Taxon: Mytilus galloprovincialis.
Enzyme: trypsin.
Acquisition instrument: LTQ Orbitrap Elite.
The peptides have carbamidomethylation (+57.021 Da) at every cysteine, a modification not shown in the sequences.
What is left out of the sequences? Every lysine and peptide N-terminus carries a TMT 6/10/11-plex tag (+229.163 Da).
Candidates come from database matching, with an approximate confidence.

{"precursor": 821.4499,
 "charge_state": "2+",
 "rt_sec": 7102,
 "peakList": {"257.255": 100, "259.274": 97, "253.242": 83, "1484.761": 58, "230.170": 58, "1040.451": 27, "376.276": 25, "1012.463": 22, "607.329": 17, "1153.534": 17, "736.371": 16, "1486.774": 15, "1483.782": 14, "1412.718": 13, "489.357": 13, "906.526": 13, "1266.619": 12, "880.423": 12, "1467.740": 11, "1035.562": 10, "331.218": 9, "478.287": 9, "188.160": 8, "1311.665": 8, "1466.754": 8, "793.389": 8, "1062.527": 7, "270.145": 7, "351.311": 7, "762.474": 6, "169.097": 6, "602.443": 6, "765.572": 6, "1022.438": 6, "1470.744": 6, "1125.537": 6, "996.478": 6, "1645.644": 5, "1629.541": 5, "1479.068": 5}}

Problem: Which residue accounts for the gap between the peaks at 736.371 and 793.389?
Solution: The match is glycine (G): gap 57.018, residue mass 57.021.

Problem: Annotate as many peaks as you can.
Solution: y1 +K = 376.276 | y2 +I = 489.357 | y3 +I = 602.443 | y4 +C = 762.474 | y6 +GS = 906.526 | y7 +E = 1035.562 | y9 +FE = 1311.665 | b1 +T = 331.218 | b2 +F = 478.287 | b3 +E = 607.329 | b4 +E = 736.371 | b5 +G = 793.389 | b6 +S = 880.423 | b7 +C = 1040.451 | b8 +I = 1153.534 | b9 +I = 1266.619 | b7-H2O = 1022.438 | a7 = 1012.463 | a8 = 1125.537 | whole tag = 230.170

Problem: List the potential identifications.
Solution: TFEEGSCIIK
Estimated confidence: 99%
Also possible: none

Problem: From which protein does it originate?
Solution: cAMP-dependent protein kinase type II regulatory subunit (MGAL_10B090959, A0A8B6D8K5), residues 267 to 276.

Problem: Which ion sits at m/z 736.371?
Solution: The m/z 736.371 peak is b4, meaning the first 4 residues (TFEE), charge 1+.

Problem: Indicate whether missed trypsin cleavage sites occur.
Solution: Missed sites: 0.